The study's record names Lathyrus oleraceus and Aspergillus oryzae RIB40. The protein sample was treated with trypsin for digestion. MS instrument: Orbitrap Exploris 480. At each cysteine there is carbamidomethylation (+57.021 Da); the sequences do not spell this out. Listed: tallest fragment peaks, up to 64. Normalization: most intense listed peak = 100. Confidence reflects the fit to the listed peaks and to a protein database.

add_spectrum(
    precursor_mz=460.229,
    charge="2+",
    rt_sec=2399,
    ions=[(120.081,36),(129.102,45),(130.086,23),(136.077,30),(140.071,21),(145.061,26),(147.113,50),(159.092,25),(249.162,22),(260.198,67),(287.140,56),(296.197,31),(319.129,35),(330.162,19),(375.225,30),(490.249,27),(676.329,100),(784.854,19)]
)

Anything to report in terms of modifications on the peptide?
No reportable modification.

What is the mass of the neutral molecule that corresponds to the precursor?
The value is 918.443 Da, the product of (m/z − 1.00728) and 2.

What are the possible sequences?
SGVWDVEK
Certainty: firm
Next best: n/a

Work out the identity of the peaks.
129.102  y1-H2O
130.086  y1-NH3
145.061  b2
147.113  y1
159.092  immonium W
375.225  y3
490.249  y4
676.329  y5

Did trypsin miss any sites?
Count: 0.